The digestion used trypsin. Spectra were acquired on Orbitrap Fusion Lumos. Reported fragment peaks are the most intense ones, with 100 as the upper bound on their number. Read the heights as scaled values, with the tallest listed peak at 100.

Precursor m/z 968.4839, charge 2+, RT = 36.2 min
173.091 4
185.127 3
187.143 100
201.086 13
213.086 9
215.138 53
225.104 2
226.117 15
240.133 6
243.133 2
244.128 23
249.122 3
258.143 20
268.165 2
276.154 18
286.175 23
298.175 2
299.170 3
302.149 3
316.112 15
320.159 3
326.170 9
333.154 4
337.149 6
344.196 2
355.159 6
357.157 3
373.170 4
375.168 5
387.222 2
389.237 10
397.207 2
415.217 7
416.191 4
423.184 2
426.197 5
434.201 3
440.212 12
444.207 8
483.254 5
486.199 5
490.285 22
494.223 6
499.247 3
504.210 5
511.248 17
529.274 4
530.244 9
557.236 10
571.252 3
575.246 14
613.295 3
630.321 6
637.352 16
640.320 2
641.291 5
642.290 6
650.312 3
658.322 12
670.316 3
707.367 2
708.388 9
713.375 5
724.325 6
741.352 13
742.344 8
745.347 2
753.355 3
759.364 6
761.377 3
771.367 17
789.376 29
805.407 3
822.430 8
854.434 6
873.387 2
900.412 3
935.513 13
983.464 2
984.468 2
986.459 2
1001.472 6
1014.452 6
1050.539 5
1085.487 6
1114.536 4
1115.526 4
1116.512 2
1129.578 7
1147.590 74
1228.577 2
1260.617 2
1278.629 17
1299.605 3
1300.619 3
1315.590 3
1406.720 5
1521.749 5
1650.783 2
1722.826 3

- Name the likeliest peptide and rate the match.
  TIAEDKMPDLNAFTIEK
Confidence: 99%

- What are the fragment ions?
  173.091 -> internal AE-28, 185.127 -> internal IA, 187.143 -> a2, 201.086 -> internal AE, 213.086 -> internal PD, 215.138 -> b2, 243.133 -> internal IE, 244.128 -> internal DK, 249.122 -> internal FT, 258.143 -> y2-18, 268.165 -> b3-18, 276.154 -> y2, 286.175 -> b3, 299.170 -> internal LNA, 302.149 -> internal AFT-18, 316.112 -> internal AED, 320.159 -> internal AFT, 326.170 -> internal PDL, 333.154 -> internal NAF, 355.159 -> internal EDK-18, 373.170 -> internal EDK, 375.168 -> internal DKM, 387.222 -> a4, 389.237 -> y3, 397.207 -> b4-18, 415.217 -> b4, 434.201 -> internal NAFT, 440.212 -> internal PDLN, 444.207 -> internal AEDK, 490.285 -> y4, 504.210 -> internal EDKM, 511.248 -> internal PDLNA, 530.244 -> b5, 637.352 -> y5, 640.320 -> b6-18, 650.312 -> b12^2+, 708.388 -> y6, 761.377 -> y13^2+, 771.367 -> b7-18, 789.376 -> b7, 805.407 -> y7-17, 822.430 -> y7, 935.513 -> y8, 1050.539 -> y9, 1114.536 -> b10, 1129.578 -> y10-18, 1147.590 -> y10, 1228.577 -> b11, 1260.617 -> y11-18, 1278.629 -> y11, 1299.605 -> b12, 1300.619 -> b12 13C, 1406.720 -> y12, 1521.749 -> y13, 1650.783 -> y14